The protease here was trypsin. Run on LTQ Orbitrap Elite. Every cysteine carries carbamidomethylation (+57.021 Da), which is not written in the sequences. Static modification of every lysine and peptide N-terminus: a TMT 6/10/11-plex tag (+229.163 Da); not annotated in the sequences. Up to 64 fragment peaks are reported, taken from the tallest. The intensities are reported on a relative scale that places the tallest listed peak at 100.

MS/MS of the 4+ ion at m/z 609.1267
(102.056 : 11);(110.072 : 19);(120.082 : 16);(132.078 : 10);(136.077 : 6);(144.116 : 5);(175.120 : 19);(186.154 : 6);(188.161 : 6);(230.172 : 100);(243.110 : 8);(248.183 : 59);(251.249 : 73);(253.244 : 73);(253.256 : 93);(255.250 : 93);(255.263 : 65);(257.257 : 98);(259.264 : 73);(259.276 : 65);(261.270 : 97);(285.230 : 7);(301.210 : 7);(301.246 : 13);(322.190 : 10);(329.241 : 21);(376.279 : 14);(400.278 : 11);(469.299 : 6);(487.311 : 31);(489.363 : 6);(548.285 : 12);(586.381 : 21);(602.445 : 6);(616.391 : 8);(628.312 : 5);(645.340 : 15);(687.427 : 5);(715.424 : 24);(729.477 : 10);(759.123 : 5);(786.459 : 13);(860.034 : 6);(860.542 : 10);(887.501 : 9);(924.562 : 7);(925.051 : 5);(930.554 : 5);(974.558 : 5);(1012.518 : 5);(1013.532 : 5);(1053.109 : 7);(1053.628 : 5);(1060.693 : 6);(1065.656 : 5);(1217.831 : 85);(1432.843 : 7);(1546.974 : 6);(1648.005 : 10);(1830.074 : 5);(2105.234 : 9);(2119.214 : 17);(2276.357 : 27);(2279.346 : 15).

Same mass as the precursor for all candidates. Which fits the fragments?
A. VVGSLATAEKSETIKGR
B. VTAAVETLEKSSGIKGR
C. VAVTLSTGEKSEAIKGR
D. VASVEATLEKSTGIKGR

It's D: VASVEATLEKSTGIKGR.

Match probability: 0.99
Interpreted peaks: 175.12 is y1; 1546.97 is y10; 1648.01 is y11; 860.03 is y12^2+; 924.56 is y13^2+; 2105.23 is y16; 329.24 is b1; 400.28 is b2; 487.31 is b3; 586.38 is b4; 715.42 is b5; 786.46 is b6; 887.50 is b7; 930.55 is y7-NH3; 1830.07 is y13-H2O; 469.30 is b3-H2O; 301.25 is a1; 687.43 is a5; 102.06 is Imm-E; 230.17 is tag ion; 860.54 is y12^2+ iso1